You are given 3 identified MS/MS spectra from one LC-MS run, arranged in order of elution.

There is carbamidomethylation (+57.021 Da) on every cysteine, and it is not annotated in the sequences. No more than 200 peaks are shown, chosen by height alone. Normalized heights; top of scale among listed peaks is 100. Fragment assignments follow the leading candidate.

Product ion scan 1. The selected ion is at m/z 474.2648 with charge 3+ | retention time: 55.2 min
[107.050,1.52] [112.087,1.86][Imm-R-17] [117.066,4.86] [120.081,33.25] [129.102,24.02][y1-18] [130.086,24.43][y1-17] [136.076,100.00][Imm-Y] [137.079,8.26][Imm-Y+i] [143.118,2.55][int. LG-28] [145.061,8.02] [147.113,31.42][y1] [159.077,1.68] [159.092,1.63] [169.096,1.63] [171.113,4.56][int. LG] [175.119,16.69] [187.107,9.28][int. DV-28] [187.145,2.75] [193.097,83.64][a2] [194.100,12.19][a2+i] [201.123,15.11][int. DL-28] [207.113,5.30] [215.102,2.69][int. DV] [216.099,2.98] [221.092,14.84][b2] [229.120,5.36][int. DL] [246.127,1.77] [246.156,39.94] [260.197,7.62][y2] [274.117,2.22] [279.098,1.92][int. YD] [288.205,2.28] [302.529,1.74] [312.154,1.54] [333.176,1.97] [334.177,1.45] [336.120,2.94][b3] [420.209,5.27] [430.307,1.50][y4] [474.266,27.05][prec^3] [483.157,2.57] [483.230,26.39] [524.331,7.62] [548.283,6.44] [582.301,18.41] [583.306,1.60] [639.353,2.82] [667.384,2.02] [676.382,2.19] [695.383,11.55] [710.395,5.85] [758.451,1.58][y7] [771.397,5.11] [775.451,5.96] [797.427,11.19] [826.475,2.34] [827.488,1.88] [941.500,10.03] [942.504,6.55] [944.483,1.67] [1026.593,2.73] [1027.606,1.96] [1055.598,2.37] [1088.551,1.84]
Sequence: GYDLTLGRDVAIK
Confidence: high, 99%
Next best: none close
Precursor mass error: +0.3 ppm
Order taken from the database: G1-Y2, L4-L6, G7-D9, V10-A11

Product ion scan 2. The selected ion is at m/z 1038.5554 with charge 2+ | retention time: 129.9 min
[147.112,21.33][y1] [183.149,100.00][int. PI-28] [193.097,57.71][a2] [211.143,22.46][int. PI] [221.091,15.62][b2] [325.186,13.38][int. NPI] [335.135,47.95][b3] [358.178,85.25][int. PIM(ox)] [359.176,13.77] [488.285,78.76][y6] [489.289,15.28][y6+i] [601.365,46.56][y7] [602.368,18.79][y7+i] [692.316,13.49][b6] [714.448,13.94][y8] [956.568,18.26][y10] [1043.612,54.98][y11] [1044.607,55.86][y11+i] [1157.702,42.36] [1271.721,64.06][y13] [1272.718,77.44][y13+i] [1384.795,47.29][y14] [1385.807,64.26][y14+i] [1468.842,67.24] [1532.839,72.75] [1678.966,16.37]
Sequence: GYNPIM(ox)IDLSELLLGGGGIK
Confidence: high, 99%
Next best: none close
Precursor mass error: -0.5 ppm
Order taken from the database: G1-Y2, P4-M6, D8-L9, E11-L12, G15-I19

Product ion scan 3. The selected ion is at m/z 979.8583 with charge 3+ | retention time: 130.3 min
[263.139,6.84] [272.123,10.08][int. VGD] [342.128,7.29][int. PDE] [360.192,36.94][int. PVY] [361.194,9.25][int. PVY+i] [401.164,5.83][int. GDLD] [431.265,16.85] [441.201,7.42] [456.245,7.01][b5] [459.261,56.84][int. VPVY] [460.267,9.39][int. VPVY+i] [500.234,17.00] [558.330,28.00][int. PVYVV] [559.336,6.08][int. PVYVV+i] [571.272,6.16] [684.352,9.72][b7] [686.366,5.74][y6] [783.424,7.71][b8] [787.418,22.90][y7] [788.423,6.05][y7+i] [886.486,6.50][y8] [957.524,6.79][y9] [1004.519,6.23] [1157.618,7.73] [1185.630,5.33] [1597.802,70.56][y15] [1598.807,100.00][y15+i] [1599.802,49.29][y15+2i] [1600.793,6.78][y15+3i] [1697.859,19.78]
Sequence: AIVGDLDVPVYVVPDEVAEAVTGFAVHR
Confidence: fairly high, 90%
Next best: none close
Precursor mass error: +8.4 ppm
Order taken from the database: A1-D5, L6-D7, P9-V13, P14-E19, G23-R28

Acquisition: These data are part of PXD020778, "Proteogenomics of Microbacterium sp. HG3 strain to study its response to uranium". Organism of origin: Microbacterium sp. Conditions of this sample: strain: HG3. The protease here was trypsin. Instrument for these spectra: Q Exactive HF.